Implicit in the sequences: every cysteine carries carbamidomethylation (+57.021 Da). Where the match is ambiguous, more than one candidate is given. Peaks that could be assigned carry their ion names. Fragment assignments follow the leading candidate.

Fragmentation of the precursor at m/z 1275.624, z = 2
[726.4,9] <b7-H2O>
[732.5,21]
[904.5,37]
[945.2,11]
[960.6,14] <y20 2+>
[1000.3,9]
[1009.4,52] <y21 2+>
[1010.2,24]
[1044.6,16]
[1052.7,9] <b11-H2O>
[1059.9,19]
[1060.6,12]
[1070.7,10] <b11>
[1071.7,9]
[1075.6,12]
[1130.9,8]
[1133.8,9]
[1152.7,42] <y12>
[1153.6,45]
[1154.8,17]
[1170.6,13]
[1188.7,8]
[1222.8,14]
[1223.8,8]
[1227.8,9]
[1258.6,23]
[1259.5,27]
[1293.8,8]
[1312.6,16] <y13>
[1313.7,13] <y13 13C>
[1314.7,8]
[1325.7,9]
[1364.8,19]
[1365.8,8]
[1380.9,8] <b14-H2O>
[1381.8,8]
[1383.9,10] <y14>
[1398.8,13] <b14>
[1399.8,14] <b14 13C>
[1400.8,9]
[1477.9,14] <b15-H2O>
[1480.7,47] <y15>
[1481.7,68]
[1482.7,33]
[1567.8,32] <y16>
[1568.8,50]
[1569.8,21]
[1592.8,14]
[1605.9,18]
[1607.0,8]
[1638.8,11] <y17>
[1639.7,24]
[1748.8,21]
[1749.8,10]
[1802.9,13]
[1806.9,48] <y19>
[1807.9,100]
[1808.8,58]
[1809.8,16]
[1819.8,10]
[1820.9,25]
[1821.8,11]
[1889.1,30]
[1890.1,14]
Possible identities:
1. ITAFTPLPAASPACPGGAMTAATGYR - 0.90
Calculated monoisotopic mass: 2549.2407 Da; Explained intensity: 27%; Bonds covered: 9 of 25; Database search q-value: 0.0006; Measured neutral mass: 2549.233 Da; Residues whose order the peaks leave open: I1-T5, P8-A9, P15-R26

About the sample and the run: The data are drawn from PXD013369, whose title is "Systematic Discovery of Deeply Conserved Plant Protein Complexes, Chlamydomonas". This one is from Chlamydomonas reinhardtii. Co-fractionation mass spectrometry (CF-MS) of Chlamydomonas reinhardtii native protein extracts, used to find conserved plant protein complexes. Whole-organism extract of strain UTEX 90 was separated by size exclusion and by ion exchange chromatography. An attempted nuclear extract of the cell-wall-less strain UTEX 2337 was separated by size exclusion. Each fraction was analysed by LC-MS/MS. Digestion was done with trypsin. Tandem mass spectra were obtained by CID. Fragment m/z values are accurate only to about 0.5.